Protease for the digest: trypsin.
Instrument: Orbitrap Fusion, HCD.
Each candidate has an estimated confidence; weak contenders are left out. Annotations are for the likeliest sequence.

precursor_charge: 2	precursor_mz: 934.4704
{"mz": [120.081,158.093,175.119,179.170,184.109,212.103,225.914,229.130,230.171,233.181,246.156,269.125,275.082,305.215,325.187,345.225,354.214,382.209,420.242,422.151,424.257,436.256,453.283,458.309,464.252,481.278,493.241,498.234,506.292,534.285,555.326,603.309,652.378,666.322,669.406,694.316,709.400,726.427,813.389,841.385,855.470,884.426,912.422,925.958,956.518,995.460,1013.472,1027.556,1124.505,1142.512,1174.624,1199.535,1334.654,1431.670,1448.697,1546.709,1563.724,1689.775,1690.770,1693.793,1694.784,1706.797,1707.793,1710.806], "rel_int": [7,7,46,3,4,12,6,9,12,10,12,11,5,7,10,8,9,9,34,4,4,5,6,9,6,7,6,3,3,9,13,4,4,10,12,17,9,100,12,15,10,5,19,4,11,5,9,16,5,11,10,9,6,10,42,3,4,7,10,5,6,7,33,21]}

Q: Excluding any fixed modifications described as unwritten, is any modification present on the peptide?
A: Yes (a TMTpro tag on the N-terminus and carbamidomethylation on C3).

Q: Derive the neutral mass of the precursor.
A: The calculation (m/z − 1.00728) × 2 returns 1866.926 Da.

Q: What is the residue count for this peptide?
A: 14 residues in total.

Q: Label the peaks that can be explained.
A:
* 120.081 = F immonium
* 158.093 = y1-NH3
* 175.119 = y1
* 184.109 = int. PN-CO
* 212.103 = int. PN
* 229.130 = y2-NH3
* 246.156 = y2
* 269.125 = int. GPN
* 275.082 = int. NC[Carbamidomethyl]
* 305.215 = cleaved tag
* 325.187 = int. PNL
* 345.225 = y3
* 382.209 = int. GPNL
* 420.242 = b1
* 422.151 = int. NC[Carbamidomethyl]F
* 424.257 = int. PNLV
* 458.309 = y4
* 506.292 = a2
* 534.285 = b2
* 555.326 = y5-NH3
* 652.378 = y6-NH3
* 666.322 = a3
* 669.406 = y6
* 694.316 = b3
* 709.400 = y7-NH3
* 726.427 = y7
* 813.389 = a4
* 841.385 = b4
* 855.470 = y8
* 884.426 = a5
* 912.422 = b5
* 925.958 = precursor-NH3(2+)
* 956.518 = y9
* 995.460 = b6-H2O
* 1013.472 = b6
* 1027.556 = y10
* 1124.505 = b7-H2O
* 1142.512 = b7
* 1174.624 = y11
* 1199.535 = b8
* 1334.654 = y12
* 1431.670 = y13-NH3
* 1448.697 = y13

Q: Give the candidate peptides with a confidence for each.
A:
1. [TMTpro]-DNC[Carbamidomethyl]FATEGPNLVAR: very high, 99%

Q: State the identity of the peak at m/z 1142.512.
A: What appears at m/z 1142.512 is b7, namely the first 7 residues (DNCFATE), charge 1+.